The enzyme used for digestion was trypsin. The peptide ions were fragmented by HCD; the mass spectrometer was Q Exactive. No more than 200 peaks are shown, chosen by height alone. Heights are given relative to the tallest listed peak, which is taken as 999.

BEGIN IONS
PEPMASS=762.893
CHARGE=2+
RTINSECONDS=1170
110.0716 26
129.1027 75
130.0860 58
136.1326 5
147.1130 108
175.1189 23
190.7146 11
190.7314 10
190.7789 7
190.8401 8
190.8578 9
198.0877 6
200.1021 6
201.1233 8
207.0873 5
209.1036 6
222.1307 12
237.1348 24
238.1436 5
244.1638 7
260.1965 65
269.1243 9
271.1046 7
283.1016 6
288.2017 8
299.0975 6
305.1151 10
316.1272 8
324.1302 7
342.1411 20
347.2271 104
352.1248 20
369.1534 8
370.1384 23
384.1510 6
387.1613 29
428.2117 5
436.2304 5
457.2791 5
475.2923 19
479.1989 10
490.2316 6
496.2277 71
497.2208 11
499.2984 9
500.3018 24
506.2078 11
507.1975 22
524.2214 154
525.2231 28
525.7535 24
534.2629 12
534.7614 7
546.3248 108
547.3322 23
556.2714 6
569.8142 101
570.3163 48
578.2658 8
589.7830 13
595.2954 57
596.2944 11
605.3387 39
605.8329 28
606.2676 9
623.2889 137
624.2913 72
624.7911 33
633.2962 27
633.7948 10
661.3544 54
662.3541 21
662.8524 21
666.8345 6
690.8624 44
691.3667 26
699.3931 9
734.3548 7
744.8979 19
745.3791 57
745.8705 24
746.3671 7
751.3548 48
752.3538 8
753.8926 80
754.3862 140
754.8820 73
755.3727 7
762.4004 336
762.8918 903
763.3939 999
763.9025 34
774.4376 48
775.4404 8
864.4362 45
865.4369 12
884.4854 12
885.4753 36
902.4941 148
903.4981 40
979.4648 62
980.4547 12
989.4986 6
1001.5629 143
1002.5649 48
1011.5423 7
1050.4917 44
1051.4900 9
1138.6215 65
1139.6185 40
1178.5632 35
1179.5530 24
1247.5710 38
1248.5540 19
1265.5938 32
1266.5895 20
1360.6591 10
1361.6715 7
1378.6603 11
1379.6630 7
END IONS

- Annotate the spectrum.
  [(147.1130, "y1"), (260.1965, "y2"), (347.2271, "y3"), (475.2923, "y4"), (546.3248, "y5"), (661.3544, "y6"), (774.4376, "y7"), (902.4941, "y8"), (1001.5629, "y9"), (1138.6215, "y10"), (569.8142, "y10 2+"), (605.3387, "y11 2+"), (690.8624, "y13 2+"), (316.1272, "b4"), (387.1613, "b5"), (524.2214, "b6"), (623.2889, "b7"), (751.3548, "b8"), (864.4362, "b9"), (979.4648, "b10"), (490.2316, "b10 2+"), (1050.4917, "b11"), (525.7535, "b11 2+"), (1178.5632, "b12"), (589.7830, "b12 2+"), (1265.5938, "b13"), (633.2962, "b13 2+"), (1378.6603, "b14"), (129.1027, "y1-H2O"), (130.0860, "y1-NH3"), (457.2791, "y4-H2O"), (884.4854, "y8-H2O"), (885.4753, "y8-NH3"), (299.0975, "b4-NH3"), (369.1534, "b5-H2O"), (370.1384, "b5-NH3"), (506.2078, "b6-H2O"), (507.1975, "b6-NH3"), (606.2676, "b7-NH3"), (1247.5710, "b13-H2O"), (1248.5540, "b13-NH3"), (1360.6591, "b14-H2O"), (496.2277, "a6"), (595.2954, "a7"), (753.8926, "p-H2O 2+"), (754.3862, "p-NH3 2+"), (762.8918, "p 2+"), (200.1021, "int. AQ"), (201.1233, "int. SI"), (209.1036, "int. AH"), (237.1348, "int. HV"), (428.2117, "int. QIDA"), (436.2304, "int. AHVQ"), (110.0716, "H immonium"), (525.2231, "b6 13C"), (547.3322, "y5 13C"), (570.3163, "y10 2+ 13C"), (596.2944, "a7 13C"), (624.2913, "b7 13C"), (633.7948, "b13 2+ 13C"), (662.3541, "y6 13C"), (691.3667, "y13 2+ 13C"), (752.3538, "b8 13C"), (754.8820, "p-NH3 2+ 13C"), (763.3939, "p 2+ 13C"), (763.9025, "p 2+ 13C2"), (775.4404, "y7 13C"), (865.4369, "b9 13C"), (903.4981, "y8 13C"), (1002.5649, "y9 13C"), (1051.4900, "b11 13C"), (1139.6185, "y10 13C"), (1266.5895, "b13 13C"), (1361.6715, "b14-H2O 13C"), (1379.6630, "b14 13C")]

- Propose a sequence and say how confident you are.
  1) GSGNAHVQIDAQSIK	99%